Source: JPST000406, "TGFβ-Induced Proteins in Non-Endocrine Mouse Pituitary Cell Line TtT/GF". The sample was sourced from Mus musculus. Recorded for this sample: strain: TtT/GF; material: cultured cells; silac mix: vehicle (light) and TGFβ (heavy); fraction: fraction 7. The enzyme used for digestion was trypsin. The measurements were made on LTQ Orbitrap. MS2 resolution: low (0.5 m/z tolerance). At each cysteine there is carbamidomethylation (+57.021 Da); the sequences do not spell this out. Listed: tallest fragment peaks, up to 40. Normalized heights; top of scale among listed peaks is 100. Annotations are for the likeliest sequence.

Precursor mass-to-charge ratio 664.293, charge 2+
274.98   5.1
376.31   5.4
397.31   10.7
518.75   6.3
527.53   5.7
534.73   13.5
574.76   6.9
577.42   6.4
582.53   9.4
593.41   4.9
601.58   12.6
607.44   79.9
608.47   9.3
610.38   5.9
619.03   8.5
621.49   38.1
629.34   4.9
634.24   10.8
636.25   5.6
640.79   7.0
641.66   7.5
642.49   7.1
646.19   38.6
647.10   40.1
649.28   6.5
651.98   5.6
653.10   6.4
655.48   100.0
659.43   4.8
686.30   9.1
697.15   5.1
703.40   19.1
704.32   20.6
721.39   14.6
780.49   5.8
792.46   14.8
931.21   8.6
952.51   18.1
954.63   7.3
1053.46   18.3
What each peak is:
- b2, 274.98
- b3, 376.31
- y3, 397.31
- y9 2+, 527.53
- b5, 593.41
- y5, 607.44
- y5 isotope, 608.47
- prec-H2O 2+, 655.48
- b6-H2O, 703.40
- b6-NH3, 704.32
- b6, 721.39
- y7, 792.46
- b8, 931.21
- y8, 952.51
- y9, 1053.46
Leading candidate: CNTCGQPITDR(+6.02) [confident]
PTMs: a heavy SILAC label on R11
Calculated monoisotopic mass: 1326.5752 Da
From protein: Zyxin (Zyx, Q62523)
Location: 436-446
Taxon: Mus musculus
Observed mass: 1326.571 Da
Residues whose order the peaks leave open: C1-N2, P7-I8, T9-R11